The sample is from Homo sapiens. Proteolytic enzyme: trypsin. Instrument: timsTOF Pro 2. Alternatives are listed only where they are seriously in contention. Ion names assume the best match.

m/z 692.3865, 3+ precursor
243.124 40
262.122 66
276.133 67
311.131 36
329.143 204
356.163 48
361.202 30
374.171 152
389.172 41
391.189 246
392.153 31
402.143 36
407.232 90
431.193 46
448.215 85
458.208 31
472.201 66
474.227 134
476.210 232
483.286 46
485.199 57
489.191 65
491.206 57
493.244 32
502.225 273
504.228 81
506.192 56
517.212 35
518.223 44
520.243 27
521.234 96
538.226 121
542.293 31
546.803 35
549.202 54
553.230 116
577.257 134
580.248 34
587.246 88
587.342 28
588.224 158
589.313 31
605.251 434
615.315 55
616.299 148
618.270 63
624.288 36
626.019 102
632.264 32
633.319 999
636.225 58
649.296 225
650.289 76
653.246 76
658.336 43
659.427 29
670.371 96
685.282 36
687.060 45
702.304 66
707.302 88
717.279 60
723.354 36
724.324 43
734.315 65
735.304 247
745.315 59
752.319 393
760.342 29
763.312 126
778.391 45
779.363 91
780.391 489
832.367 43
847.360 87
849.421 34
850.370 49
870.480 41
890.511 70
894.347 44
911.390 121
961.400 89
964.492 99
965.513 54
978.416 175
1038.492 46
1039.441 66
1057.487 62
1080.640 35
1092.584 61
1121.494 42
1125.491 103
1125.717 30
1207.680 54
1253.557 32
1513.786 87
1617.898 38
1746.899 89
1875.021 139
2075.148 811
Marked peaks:
mz,ion
361.20,y3 +VDK
589.31,y5 +LD
964.49,y8 +DLF
1092.58,y9 +K
546.80,y9^2
1617.90,y14
1875.02,y16 +KE
658.34,b6
870.48,b8 +VL
483.29,b9-H2O^2
2075.15,precursor
Match: SLKEAEVLLKDLFLDVDK
Posterior probability: 0.90
Close rivals: none close
Modified residues: none
Molecular formula: C95H159N21O30
Monoisotopic mass: 2074.1562 Da
Precursor error: -8.9 ppm
Bonds covered: 8 of 17
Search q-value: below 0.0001
Precursor neutral mass: 2074.138 Da
Order taken from the database: S1-L2, K3-E4, A5-E6, V7-L8, D11-F13, L14-D15, V16-K18
Probable co-eluting peptide: DVNFEFPEFQL (2+, m/z 692.82): b3 329.14, b4 476.21, b5 605.25, y5 633.32, b6 752.32, y6 780.39, b8 978.42